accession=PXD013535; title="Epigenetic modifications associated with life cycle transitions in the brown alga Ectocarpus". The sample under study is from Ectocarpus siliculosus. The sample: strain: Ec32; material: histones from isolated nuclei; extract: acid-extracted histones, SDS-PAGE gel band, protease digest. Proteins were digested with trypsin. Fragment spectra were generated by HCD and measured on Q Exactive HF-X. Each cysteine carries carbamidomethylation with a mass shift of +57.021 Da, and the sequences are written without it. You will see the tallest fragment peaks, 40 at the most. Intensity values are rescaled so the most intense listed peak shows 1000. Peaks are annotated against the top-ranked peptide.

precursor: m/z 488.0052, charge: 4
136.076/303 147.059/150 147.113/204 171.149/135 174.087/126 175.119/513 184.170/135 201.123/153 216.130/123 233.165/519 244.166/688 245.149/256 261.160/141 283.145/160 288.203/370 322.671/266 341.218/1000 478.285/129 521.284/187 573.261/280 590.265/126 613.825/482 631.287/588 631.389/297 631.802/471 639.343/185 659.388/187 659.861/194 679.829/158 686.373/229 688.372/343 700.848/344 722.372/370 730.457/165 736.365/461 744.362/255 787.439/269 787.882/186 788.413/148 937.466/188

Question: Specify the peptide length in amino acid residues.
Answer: 17 residues in total.

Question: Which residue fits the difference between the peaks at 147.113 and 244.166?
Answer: Gap: 97.053 | Match: proline (P) | Residue mass: 97.053

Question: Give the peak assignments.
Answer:
147.113 → y1
244.166 → y2
341.218 → y3
478.285 → y4
573.261 → b5
639.343 → y11 2+
679.829 → b12 2+
736.365 → b13 2+

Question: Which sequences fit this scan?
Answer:
- TEREGVGFNRDPIHPPK (confidence 0.99)

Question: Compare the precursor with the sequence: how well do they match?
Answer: The expected m/z is 488.0052, making the error +0.1 ppm.

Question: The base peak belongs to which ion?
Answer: The peak at m/z 341.218 belongs to y3, i.e. the last 3 residues (PPK), charge 1+.

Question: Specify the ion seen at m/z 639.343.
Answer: The annotation at m/z 639.343 is y11 2+, which stands for the last 11 residues (GFNRDPIHPPK), charge 2+.

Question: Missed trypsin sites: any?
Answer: 2; cleavage was missed after R3 and R10.